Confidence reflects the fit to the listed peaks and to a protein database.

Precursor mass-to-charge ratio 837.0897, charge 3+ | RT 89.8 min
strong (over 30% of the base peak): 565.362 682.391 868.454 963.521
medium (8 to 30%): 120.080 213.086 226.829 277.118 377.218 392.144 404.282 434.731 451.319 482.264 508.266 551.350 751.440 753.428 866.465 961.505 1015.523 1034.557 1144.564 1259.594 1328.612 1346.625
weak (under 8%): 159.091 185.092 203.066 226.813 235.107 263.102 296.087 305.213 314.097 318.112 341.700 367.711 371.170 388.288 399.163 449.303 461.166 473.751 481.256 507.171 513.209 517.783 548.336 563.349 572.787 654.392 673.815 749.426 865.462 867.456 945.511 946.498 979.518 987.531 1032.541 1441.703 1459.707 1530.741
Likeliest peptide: [+304.2071]-VFMADFEDSLAP[+15.9949]DWNK[+304.2071]
P(correct): 0.95
Could also be: n/a
Modifications: a TMTpro tag on the N-terminus, oxidation on P12 and a TMTpro tag on K16 | Monoisotopic mass: 2508.2492 Da | Precursor error: -0.8 ppm | Explained intensity: 67% | Residues whose order the peaks leave open: none
What each peak is: 451.319 -> y1 +K[+304.2071]; 565.362 -> y2 +N; 751.440 -> y3 +W; 866.465 -> y4 +D; 979.518 -> y5 +P[+15.9949]; 404.282 -> b1 +[+304.2071]-V; 551.350 -> b2 +F; 682.391 -> b3 +M; 753.428 -> b4 +A; 868.454 -> b5 +D; 1015.523 -> b6 +F; 1144.564 -> b7 +E; 1259.594 -> b8 +D; 1346.625 -> b9 +S; 1459.707 -> b10 +L; 1530.741 -> b11 +A; 548.336 -> y2-NH3; 367.711 -> y3-NH3++; 961.505 -> y5-H2O; 481.256 -> y5-H2O++; 1032.541 -> y6-H2O; 1328.612 -> b9-H2O; 1441.703 -> b10-H2O; 654.392 -> a3; 987.531 -> a6; 185.092 -> AP[+15.9949] internal; 203.066 -> DS internal; 235.107 -> DF-CO internal; 263.102 -> DF internal; 277.118 -> FE internal; 318.112 -> MAD internal; 392.144 -> DFE internal; 507.171 -> DFED internal; 120.080 -> immonium F; 159.091 -> immonium W; 305.213 -> intact tag

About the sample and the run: Digestion of the proteins employed trypsin. MS/MS acquired on Orbitrap Fusion Lumos.